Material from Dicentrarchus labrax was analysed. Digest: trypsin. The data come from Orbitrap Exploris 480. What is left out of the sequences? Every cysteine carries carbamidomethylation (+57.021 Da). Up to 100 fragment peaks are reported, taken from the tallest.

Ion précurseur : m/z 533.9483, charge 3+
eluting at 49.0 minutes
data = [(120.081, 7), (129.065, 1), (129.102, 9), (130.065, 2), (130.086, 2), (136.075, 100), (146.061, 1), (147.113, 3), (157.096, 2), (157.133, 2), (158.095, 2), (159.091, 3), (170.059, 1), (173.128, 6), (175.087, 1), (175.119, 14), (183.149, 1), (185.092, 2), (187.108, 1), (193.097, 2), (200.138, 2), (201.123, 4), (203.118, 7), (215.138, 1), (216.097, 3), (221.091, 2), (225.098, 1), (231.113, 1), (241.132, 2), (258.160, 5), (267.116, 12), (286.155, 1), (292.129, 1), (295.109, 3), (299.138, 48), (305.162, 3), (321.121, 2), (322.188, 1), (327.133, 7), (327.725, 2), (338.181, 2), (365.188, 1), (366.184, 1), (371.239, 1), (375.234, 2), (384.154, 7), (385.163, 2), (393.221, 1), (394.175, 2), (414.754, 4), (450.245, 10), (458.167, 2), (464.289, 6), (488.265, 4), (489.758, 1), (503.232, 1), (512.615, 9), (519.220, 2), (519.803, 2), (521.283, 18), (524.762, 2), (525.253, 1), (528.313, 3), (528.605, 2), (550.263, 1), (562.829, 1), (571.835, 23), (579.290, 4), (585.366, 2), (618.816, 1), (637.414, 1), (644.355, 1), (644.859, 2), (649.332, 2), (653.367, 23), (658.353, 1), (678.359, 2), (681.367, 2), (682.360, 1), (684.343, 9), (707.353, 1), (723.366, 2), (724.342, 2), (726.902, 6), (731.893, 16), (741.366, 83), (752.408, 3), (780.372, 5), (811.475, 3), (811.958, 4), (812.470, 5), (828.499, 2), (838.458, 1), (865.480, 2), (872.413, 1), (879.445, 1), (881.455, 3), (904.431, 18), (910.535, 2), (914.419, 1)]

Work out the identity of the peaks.
* 175.119 = y1 +R
* 327.725 = y5++
* 371.239 = y6++ +S
* 828.499 = y7 +S
* 414.754 = y7++
* 464.289 = y8++ +V
* 528.313 = y9++ +Q
* 571.835 = y10++ +S
* 653.367 = y11++ +Y
* 726.902 = y12++ +F
* 295.109 = b2 +M(+15.99)F
* 458.167 = b3 +Y
* 158.095 = y1-NH3
* 637.414 = y5-NH3
* 811.475 = y7-NH3
* 910.535 = y8-NH3
* 519.803 = y9-NH3++
* 562.829 = y10-H2O++
* 644.355 = y11-H2O++
* 644.859 = y11-NH3++
* 231.113 = b2-CH4SO
* 394.175 = b3-CH4SO
* 267.116 = a2
* 512.615 = p-CH4SO+++
* 120.081 = immonium F
* 136.075 = immonium Y

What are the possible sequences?
M(+15.99)FYSQVSSPLLRR, 99%
Another precursor seems to contribute: YYGYAGAFR (2+), giving y2 322.188, b2 327.133, b3 384.154, y3 393.221, y4 450.245, y5 521.283, y6 684.343, y7 741.366, y8 904.431